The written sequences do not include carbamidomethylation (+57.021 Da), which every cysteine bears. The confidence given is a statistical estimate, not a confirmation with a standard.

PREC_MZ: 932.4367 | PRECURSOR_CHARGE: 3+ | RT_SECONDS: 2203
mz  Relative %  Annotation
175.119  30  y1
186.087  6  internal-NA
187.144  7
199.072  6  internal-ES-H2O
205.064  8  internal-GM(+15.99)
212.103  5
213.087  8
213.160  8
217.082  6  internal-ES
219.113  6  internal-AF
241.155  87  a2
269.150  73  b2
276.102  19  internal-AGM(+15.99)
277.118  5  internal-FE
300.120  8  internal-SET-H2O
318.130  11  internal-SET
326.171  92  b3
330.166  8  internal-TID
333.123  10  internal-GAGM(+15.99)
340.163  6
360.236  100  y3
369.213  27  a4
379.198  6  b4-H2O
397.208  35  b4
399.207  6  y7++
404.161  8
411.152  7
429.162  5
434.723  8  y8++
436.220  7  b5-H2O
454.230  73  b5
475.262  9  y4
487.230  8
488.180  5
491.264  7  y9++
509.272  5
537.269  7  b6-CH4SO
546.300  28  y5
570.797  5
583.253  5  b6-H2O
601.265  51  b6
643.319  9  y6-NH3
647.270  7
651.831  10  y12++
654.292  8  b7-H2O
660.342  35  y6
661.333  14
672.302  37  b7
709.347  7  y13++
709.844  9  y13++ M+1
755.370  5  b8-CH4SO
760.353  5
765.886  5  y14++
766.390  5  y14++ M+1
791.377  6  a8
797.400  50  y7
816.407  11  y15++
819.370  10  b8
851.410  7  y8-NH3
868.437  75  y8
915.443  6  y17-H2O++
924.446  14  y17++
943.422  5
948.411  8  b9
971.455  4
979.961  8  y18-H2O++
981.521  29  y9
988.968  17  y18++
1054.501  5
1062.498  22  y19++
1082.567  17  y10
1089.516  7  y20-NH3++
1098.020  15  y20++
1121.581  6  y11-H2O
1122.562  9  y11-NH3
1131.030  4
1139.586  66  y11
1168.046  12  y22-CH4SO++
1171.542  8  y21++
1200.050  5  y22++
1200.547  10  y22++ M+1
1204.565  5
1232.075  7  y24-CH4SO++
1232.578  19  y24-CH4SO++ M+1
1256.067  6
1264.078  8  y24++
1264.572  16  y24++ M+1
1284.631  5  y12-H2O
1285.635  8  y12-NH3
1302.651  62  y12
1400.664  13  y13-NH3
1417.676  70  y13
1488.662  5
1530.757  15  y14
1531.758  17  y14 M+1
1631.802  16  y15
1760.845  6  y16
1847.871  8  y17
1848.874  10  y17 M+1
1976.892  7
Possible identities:
* (+26.02)-IEGAGM(+15.99)AFESETIDYGTIAHNADGKR: strong
Mods: an acetaldehyde adduct on the N-terminus and oxidation on M6; Precursor mass error: +0.5 ppm; Share of listed intensity explained: 91%; Backbone bonds with an ion: 23 of 25; Species: Flavobacterium johnsoniae; Measured neutral mass: 2794.288 Da; Order not fixed by the main ion series: I1-E2, G24-K25

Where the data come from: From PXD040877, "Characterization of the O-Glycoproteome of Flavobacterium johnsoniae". This one is from Flavobacterium johnsoniae UW101. Proteolysis: trypsin. Acquisition was done on Orbitrap Fusion Lumos.